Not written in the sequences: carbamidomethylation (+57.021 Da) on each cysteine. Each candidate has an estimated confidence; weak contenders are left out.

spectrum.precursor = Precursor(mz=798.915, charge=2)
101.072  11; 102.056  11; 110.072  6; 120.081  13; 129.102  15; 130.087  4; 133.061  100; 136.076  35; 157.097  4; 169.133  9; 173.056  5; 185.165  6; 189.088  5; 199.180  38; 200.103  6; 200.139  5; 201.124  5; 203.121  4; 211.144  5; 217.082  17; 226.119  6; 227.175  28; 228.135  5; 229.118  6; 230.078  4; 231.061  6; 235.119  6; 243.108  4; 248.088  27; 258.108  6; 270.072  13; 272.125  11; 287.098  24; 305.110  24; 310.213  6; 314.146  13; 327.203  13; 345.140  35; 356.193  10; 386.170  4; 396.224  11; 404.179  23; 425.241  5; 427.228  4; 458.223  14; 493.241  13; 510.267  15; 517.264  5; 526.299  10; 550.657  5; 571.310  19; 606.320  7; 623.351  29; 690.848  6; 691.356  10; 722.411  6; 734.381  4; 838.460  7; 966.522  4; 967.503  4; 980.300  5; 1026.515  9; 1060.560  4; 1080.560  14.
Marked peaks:
- 101.07: imm. Q
- 102.06: imm. E
- 129.10: VG-CO internal
- 133.06: y1
- 157.10: VG internal
- 173.06: GD internal
- 189.09: SE-CO internal
- 199.18: a2
- 200.10: AQ internal
- 200.14: NL-CO internal
- 201.12: IS internal
- 217.08: SE internal
- 226.12: QP internal
- 227.18: b2
- 228.14: NL internal
- 230.08: y2-H2O
- 231.06: y2-NH3
- 243.11: QN internal
- 248.09: y2
- 258.11: EQ internal
- 272.13: VGD internal
- 287.10: y3-H2O
- 305.11: y3
- 314.15: AQN internal
- 327.20: NLV internal
- 345.14: SEQ internal
- 356.19: QNL internal
- 386.17: y4-H2O
- 396.22: QPVA internal
- 404.18: y4
- 425.24: b4-H2O
- 427.23: AQNL internal
- 458.22: ISEQ internal
- 510.27: PVAQN internal
- 517.26: y5
- 571.31: b5
- 623.35: PVAQNL internal
- 838.46: b8
- 966.52: b9
- 1026.52: y10
- 1080.56: b10
Possible identities:
1. LISEQPVAQNLVGDN	0.99
Calculated monoisotopic mass: 1595.8155 Da; Intensity explained: 76%; Backbone bonds with an ion: 9 of 14; Observed mass: 1595.815 Da; Stretches of unproven order: S3-Q5, P6-A8

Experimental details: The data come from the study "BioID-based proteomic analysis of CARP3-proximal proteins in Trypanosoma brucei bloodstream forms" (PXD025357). The origin of the sample is Trypanosoma brucei. For digestion, trypsin was used. Instrument = Q Exactive. Fragments with a clear isotope pattern were recalculated as singly charged ions.